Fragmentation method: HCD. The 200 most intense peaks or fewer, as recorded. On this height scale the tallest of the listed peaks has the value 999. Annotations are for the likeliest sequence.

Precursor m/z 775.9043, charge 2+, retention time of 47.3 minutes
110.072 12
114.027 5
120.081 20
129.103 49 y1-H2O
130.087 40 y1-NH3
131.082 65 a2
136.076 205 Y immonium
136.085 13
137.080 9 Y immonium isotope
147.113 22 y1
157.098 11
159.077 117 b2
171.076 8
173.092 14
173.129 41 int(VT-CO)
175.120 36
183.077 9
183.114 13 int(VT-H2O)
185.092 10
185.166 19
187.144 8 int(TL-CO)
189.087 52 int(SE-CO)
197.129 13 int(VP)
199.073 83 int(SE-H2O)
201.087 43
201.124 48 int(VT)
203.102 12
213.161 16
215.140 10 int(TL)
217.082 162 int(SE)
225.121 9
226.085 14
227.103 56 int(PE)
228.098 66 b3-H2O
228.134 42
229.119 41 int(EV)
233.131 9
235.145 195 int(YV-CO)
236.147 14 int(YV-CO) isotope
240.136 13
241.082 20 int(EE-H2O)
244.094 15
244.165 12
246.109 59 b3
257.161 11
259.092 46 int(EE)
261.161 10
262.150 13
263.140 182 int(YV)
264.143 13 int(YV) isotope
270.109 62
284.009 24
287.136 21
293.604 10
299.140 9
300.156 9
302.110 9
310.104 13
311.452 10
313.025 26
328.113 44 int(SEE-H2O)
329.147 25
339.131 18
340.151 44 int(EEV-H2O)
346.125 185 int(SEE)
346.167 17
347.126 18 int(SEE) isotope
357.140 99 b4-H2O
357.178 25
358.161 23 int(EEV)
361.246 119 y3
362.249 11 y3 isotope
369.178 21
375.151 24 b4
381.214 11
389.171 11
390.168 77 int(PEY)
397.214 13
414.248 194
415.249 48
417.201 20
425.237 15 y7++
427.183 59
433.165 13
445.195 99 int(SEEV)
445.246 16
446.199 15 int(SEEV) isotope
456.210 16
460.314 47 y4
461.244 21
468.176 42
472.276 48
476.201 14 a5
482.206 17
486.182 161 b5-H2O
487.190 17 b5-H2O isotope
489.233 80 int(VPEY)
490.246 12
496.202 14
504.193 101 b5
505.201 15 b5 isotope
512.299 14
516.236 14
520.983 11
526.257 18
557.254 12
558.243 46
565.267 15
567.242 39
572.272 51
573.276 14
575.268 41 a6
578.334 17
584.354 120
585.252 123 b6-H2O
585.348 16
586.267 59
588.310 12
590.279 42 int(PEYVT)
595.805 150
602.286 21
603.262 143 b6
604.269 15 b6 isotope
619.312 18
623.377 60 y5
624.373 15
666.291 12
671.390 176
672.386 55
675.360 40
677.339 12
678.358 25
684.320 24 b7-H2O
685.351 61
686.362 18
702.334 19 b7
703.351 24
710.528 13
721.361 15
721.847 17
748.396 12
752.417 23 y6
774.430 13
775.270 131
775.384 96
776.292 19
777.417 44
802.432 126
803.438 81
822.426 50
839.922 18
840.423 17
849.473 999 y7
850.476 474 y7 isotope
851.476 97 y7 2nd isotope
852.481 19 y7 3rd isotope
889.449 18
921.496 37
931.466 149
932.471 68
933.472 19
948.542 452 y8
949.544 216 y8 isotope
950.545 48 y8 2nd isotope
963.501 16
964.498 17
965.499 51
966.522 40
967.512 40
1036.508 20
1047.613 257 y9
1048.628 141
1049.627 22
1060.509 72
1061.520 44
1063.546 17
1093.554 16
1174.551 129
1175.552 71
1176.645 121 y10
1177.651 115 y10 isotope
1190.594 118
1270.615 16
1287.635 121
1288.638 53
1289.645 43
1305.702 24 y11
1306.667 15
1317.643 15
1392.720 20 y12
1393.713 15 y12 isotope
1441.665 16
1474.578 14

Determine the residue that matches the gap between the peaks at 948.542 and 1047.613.
The residue mass of valine (V) is 99.068, which matches the gap of 99.071.

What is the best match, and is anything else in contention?
1. SASEEVVPEYVTLK | secure, 99%